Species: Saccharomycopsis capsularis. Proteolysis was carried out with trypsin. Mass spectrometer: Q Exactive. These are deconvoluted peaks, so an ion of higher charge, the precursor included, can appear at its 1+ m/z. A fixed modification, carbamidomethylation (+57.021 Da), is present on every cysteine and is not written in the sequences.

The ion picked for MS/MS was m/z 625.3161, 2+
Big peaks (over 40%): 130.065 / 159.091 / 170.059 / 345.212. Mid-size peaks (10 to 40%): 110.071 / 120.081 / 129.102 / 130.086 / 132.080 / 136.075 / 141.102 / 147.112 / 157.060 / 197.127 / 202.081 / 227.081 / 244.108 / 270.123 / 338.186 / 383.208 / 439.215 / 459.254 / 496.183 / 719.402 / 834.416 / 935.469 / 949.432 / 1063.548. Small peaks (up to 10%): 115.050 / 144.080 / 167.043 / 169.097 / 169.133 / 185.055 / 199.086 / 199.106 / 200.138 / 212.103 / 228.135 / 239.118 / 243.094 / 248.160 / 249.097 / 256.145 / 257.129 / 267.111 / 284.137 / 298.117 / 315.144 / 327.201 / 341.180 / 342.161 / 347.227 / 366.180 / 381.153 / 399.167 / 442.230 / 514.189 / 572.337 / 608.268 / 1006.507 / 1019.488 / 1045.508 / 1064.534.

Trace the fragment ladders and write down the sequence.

Precursor m/z = 625.3161, charge = 2+, neutral mass = 1248.618 Da.

y series, read from the C-terminus, beginning at water plus a proton (19.018):
y1 147.112: +128.094 = K
y2 248.160: +101.048 = T
y3 345.212: +97.052 = P
y4 459.254: +114.042 = N
y5 572.337: +113.083 = L/I
y6 719.402: +147.065 = F
y8 935.469: +216.067 = possibly D + T, or E + S
y9 1006.507: +71.038 = A
y10 1063.548: +57.041 = G
Spacing between the final y ion and MH+: 186.08 = W

b series, read from the N-terminus, beginning at a proton (1.007):
b2 244.108: +243.101 = possibly D + Q, or E + N, or G + W
b3 315.144: +71.036 = A

These singly charged ions give only part of the sequence: WGA[216.067 Da]FLNPTK. L = Leu or Ile.

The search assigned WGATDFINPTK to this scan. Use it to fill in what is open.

216.067: TD, 216.075 by calculation
Total: 1248.614 Da calculated, 1248.618 Da from the precursor.

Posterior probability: 0.99
Ions assigned:
147.112: y1+
248.160: y2+
345.212: y3+
459.254: y4+
572.337: y5+
719.402: y6+
935.469: y8+
1006.507: y9+
1063.548: y10+
244.108: b2+
315.144: b3+
129.102: y1-H2O+
130.086: y1-NH3+
327.201: y3-H2O+
442.230: y4-NH3+
120.081: imm. F
159.091: imm. W